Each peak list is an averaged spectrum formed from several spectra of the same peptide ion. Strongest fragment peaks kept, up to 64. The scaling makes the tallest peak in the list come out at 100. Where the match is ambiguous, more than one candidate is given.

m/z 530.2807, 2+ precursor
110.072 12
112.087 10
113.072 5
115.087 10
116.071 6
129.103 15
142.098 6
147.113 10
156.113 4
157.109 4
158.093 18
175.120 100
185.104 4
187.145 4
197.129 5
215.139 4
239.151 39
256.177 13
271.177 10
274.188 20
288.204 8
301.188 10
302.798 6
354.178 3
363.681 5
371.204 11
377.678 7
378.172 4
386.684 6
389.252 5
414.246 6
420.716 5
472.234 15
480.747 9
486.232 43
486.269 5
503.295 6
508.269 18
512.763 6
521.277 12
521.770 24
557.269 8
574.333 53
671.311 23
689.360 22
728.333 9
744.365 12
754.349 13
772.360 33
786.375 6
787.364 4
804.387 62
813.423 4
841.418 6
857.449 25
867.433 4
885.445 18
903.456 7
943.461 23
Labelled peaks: 175.120: y_1 +R, 288.204: y_2 +L, 389.252: y_3 +T, 503.295: y_4 +N, 574.333: y_5 +A, 689.360: y_6 +D, 804.387: y_7 +D, 480.747: y_8^2 +R, 256.177: b_2 +VR, 371.204: b_3 +D, 486.232: b_4 +D, 557.269: b_5 +A, 671.311: b_6 +N, 772.360: b_7 +T, 386.684: b_7^2, 885.445: b_8 +L, 157.109: y_1-H2O, 158.093: y_1-NH3, 271.177: y_2-NH3, 486.269: y_4-NH3, 786.375: y_7-H2O, 787.364: y_7-NH3, 943.461: y_8-NH3, 472.234: y_8-NH3^2, 239.151: b_2-NH3, 354.178: b_3-NH3, 754.349: b_7-H2O, 377.678: b_7-H2O^2, 378.172: b_7-NH3^2, 867.433: b_8-H2O, 744.365: a_7, 857.449: a_8, 521.277: precursor-H2O^2, 521.770: precursor-NH3^2, 187.145: internal TL-CO, 197.129: internal TL-H2O, 215.139: internal TL, 112.087: immonium R-NH3
Best candidate: VRDDANTLR (0.99)
PTMs: none
Formula: C42H74N16O16
Share of listed intensity explained: 79%
Backbone bonds with an ion: 8 of 8

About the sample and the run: Species: Escherichia coli. The technique used to fragment the peptides was HCD.